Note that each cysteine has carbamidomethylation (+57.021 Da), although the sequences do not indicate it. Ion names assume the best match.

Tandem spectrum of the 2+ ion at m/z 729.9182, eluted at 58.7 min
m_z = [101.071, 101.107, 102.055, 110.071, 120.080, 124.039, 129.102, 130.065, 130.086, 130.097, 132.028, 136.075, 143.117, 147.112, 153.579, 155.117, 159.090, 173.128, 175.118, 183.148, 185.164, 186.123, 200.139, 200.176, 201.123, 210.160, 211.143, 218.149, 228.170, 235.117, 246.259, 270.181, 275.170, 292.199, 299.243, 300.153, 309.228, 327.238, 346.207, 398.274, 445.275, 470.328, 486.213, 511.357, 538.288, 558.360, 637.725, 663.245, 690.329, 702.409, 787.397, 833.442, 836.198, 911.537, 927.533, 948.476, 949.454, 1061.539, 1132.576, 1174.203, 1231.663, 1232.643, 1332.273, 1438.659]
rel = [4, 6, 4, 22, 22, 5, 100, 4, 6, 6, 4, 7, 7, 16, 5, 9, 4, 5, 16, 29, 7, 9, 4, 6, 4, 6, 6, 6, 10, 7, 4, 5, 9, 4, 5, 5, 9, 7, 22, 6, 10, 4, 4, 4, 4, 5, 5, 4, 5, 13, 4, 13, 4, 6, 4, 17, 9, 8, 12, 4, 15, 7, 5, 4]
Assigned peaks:
* 101.107 = a1+
* 129.102 = y1-H2O+
* 130.086 = y1-NH3+
* 147.112 = y1+
* 200.139 = y2-H2O+
* 200.176 = a2+
* 201.123 = y2-NH3+
* 210.160 = b2-H2O+
* 211.143 = b2-NH3+
* 218.149 = y2+
* 228.170 = b2+
* 270.181 = VVA internal
* 275.170 = y3+
* 299.243 = a3+
* 300.153 = ALD internal
* 309.228 = b3-H2O+
* 327.238 = b3+
* 346.207 = y4+
* 398.274 = b4+
* 445.275 = y5+
* 511.357 = b5+
* 558.360 = y6+
* 702.409 = y8+
* 948.476 = y10+
* 1231.663 = y13+
Peptide: KVVALDMGSLVAGAK 99%
Modifications: none | Elemental formula: C64H115N17O19S | Mass error: -3.9 ppm | Share of listed intensity explained: 51% | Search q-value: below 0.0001 | Protein: Chaperone protein ClpB (clpB, A0A0K2GCG7) | Protein positions: 235-249 | Precursor neutral mass: 1457.822 Da | Stretches of unproven order: K1-V2, D6-M7, G8-S9

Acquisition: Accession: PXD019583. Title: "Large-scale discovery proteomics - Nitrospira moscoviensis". The biological source of the sample is Nitrospira moscoviensis. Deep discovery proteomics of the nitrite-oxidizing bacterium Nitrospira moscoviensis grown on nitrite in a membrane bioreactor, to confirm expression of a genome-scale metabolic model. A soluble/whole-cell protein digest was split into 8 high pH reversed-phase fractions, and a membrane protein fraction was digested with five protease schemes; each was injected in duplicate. The proteins underwent trypsin digestion. Measurements were performed with Q Exactive as the instrument.